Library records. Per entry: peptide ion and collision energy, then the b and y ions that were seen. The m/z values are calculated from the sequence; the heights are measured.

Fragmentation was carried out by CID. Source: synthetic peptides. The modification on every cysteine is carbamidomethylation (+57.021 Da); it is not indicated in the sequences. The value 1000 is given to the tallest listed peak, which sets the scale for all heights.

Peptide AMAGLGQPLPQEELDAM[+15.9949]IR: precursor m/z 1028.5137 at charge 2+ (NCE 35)
<pre>
[435.238,20] <y3>,
[444.228,40] <b5>,
[501.249,20] <b6>,
[506.276,50] <y4>,
[609.295,30] <y10(2+)>,
[621.302,50] <y5>,
[629.308,110] <b7>,
[714.364,60] <y12(2+)>,
[726.360,20] <b8>,
[734.387,40] <y6>,
[778.393,30] <y13(2+)>,
[806.904,40] <y14(2+)>,
[839.444,210] <b9>,
[863.429,80] <y7>,
[891.956,110] <y16(2+)>,
[927.475,130] <y17(2+)>,
[992.472,60] <y8>,
[1064.556,20] <b11>,
[1193.598,20] <b12>,
[1217.583,710] <y10>,
[1322.641,20] <b13>,
[1330.667,40] <y11>,
[1427.720,1000] <y12>,
[1435.725,30] <b14>,
[1550.752,40] <b15>,
[1555.778,20] <y13>,
[1612.800,90] <y14>,
[1621.789,20] <b16>,
[1881.908,20] <b18>
</pre>

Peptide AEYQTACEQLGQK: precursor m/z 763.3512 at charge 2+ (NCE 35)
<pre>
[275.171,60] <y2>,
[332.193,370] <y3>,
[364.150,80] <b3>,
[445.277,280] <y4>,
[492.209,100] <b4>,
[517.750,20] <y9(2+)>,
[573.336,220] <y5>,
[581.780,120] <y10(2+)>,
[593.257,190] <b5>,
[663.311,1000] <y11(2+)>,
[664.294,310] <b6>,
[702.378,270] <y6>,
[727.833,40] <y12(2+)>,
[824.324,90] <b7>,
[862.409,820] <y7>,
[933.446,700] <y8>,
[953.367,140] <b8>,
[1034.494,760] <y9>,
[1081.426,210] <b9>,
[1162.552,170] <y10>,
[1194.510,460] <b10>,
[1251.531,120] <b11>,
[1325.615,40] <y11>,
[1379.590,250] <b12>
</pre>

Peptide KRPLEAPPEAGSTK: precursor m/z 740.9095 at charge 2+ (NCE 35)
<pre>
[248.160,69] <y2>,
[285.203,253] <b2>,
[335.193,57] <y3>,
[392.214,149] <y4>,
[396.740,23] <b7(2+)>,
[429.222,23] <y9(2+)>,
[445.266,80] <b8(2+)>,
[463.251,540] <y5>,
[495.340,69] <b4>,
[509.788,57] <b9(2+)>,
[545.306,46] <b10(2+)>,
[573.817,115] <b11(2+)>,
[592.294,46] <y6>,
[598.812,34] <y12(2+)>,
[617.333,184] <b12(2+)>,
[624.383,586] <b5>,
[667.857,471] <b13(2+)>,
[676.862,701] <y13(2+)>,
[689.346,138] <y7>,
[695.420,942] <b6>,
[786.399,759] <y8>,
[792.473,126] <b7>,
[857.436,529] <y9>,
[889.525,34] <b8>,
[986.479,57] <y10>,
[1018.568,954] <b9>,
[1089.605,299] <b10>,
[1099.563,11] <y11>,
[1146.627,195] <b11>,
[1196.616,1000] <y12>,
[1233.659,103] <b12>,
[1334.706,80] <b13>,
[1352.717,57] <y13>
</pre>

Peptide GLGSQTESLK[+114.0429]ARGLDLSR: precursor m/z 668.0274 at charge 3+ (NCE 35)
<pre>
[228.134,10] <b3>,
[315.166,20] <b4>,
[375.235,160] <y3>,
[408.738,70] <y7(2+)>,
[443.225,30] <b5>,
[444.257,80] <y8(2+)>,
[490.262,20] <y4>,
[544.273,10] <b6>,
[558.288,70] <b10(2+)>,
[565.325,160] <y9(2+)>,
[593.807,50] <b11(2+)>,
[621.867,120] <y10(2+)>,
[660.367,30] <y6>,
[729.905,190] <y12(2+)>,
[756.910,10] <b14(2+)>,
[780.429,1000] <y13(2+)>,
[814.424,100] <b15(2+)>,
[844.458,290] <y14(2+)>,
[870.966,30] <b16(2+)>,
[873.431,10] <b9>,
[887.506,60] <y8>,
[914.482,10] <b17(2+)>,
[916.485,230] <y16(2+)>,
[1115.569,10] <b10>
</pre>

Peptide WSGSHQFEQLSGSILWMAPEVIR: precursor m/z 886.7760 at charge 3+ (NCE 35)
<pre>
[288.203,10] <y2>,
[342.706,10] <y6(2+)>,
[387.271,50] <y3>,
[415.683,20] <b7(2+)>,
[501.265,30] <y8(2+)>,
[516.314,20] <y4>,
[544.233,10] <b9(2+)>,
[555.231,20] <b5>,
[557.807,30] <y9(2+)>,
[600.775,20] <b10(2+)>,
[613.367,1000] <y5>,
[614.350,300] <y10(2+)>,
[644.291,20] <b11(2+)>,
[672.802,40] <b12(2+)>,
[683.290,20] <b6>,
[684.404,810] <y6>,
[686.376,80] <y12(2+)>,
[716.318,70] <b13(2+)>,
[729.892,40] <y13(2+)>,
[772.860,220] <b14(2+)>,
[786.434,40] <y14(2+)>,
[815.444,560] <y7>,
[829.402,180] <b15(2+)>,
[830.358,470] <b7>,
[850.464,40] <y15(2+)>,
[914.985,30] <y16(2+)>,
[922.442,390] <b16(2+)>,
[959.401,60] <b8>,
[987.962,600] <b17(2+)>,
[1001.524,590] <y8>,
[1023.481,760] <b18(2+)>,
[1052.548,10] <y18(2+)>,
[1072.007,40] <b19(2+)>,
[1087.459,30] <b9>,
[1114.608,180] <y9>,
[1136.528,40] <b20(2+)>,
[1164.594,20] <y20(2+)>,
[1186.062,40] <b21(2+)>,
[1200.543,30] <b10>,
[1227.692,10] <y10>,
[1242.604,70] <b22(2+)>,
[1287.575,40] <b11>,
[1344.597,10] <b12>
</pre>

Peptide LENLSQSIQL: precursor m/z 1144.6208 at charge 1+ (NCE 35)
<pre>
[357.177,40] <b3>,
[470.261,60] <b4>,
[557.293,80] <b5>,
[588.335,110] <y5>,
[675.367,130] <y6>,
[685.352,280] <b6>,
[772.384,260] <b7>,
[788.451,40] <y7>,
[885.468,1000] <b8>,
[902.494,150] <y8>,
[1013.526,820] <b9>,
[1031.537,20] <y9>
</pre>